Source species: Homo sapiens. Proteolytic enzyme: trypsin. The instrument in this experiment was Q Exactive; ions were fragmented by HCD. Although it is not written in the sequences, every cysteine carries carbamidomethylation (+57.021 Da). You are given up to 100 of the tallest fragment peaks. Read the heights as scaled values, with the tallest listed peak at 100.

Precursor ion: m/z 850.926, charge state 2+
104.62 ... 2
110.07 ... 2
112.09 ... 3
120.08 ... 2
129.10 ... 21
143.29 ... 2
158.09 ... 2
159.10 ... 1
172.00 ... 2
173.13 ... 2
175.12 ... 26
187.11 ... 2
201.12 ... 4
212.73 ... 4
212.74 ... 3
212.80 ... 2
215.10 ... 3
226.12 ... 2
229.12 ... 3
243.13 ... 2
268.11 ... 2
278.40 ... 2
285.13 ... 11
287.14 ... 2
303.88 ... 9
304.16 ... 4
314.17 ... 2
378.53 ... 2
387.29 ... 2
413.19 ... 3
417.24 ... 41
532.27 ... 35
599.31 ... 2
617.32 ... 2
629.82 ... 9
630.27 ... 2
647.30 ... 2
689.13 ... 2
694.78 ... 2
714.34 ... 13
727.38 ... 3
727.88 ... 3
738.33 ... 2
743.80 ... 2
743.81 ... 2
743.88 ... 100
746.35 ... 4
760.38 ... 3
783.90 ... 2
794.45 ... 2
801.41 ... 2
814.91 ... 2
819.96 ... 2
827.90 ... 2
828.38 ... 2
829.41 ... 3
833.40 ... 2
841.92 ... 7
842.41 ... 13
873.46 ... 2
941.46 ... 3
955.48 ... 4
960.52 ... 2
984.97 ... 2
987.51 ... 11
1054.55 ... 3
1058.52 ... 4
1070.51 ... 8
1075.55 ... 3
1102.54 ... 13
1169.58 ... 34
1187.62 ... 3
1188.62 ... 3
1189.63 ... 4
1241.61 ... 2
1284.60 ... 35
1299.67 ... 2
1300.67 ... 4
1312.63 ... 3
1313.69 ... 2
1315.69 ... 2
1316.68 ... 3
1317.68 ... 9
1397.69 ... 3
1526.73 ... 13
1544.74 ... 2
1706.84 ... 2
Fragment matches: 112.09 imm. R-NH3; 158.09 y1-NH3; 175.12 y1; 187.11 a2; 201.12 internal VE-CO; 215.10 b2; 229.12 internal VE; 243.13 internal LQ[Deamidated]; 287.14 y2-NH3; 304.16 y2; 314.17 b3; 417.24 y3; 532.27 y4; 599.31 b5; 629.82 y10++; 630.27 y5-NH3; 647.30 y5; 714.34 b6; 743.88 y12++; 760.38 y6; 828.38 b7; 841.92 prec-H2O++; 842.41 prec-NH3++; 873.46 y7; 941.46 b8; 987.51 y8; 1054.55 b9; 1102.54 y9; 1169.58 b10; 1241.61 y10-NH3; 1284.60 b11; 1397.69 b12; 1526.73 b13
Assignment: VDVERDNLLDDLQ[Deamidated]R - 0.99
Formula: C70H117N21O28 | Monoisotopic mass: 1699.8377 Da | Bond coverage: 12 of 13 | Source protein: Desmin (DES, P17661)